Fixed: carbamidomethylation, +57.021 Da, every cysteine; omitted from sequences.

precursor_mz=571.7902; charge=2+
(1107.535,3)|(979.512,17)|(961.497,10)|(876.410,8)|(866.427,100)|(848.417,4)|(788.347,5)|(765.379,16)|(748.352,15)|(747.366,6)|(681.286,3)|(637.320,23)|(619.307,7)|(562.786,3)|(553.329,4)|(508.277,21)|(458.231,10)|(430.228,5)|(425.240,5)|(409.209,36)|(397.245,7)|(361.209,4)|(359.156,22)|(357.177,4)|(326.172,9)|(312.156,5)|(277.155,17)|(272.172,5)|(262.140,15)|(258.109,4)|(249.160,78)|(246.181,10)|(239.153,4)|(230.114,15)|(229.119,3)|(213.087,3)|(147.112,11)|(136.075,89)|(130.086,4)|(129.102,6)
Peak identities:
mz,ion
147.112,y1+
262.140,y2+
409.209,y3+
508.277,y4+
637.320,y5+
765.379,y6+
866.427,y7+
979.512,y8+
277.155,b2+
129.102,y1-H2O+
130.086,y1-NH3+
619.307,y5-H2O+
747.366,y6-H2O+
748.352,y6-NH3+
848.417,y7-H2O+
961.497,y8-H2O+
249.160,a2+
562.786,precursor-H2O++
229.119,internal EV
230.114,internal TQ
258.109,internal QE
357.177,internal QEV
359.156,internal TQE
136.075,imm Y
Ranking:
#1 YLTQEVFDK (0.99)
Precursor mass error: +0.3 ppm; Bonds covered: 8 of 8; Order not shown by the fragments: none

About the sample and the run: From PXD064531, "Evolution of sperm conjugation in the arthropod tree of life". The sample: organism: Cuerna striata; material: spermatostyles (pooled from several males); extract: SDS-PAGE gel slice, in-gel tryptic digest; fraction: gel slice 4. Digestion was done with trypsin. The measurements were made on Orbitrap Fusion Lumos.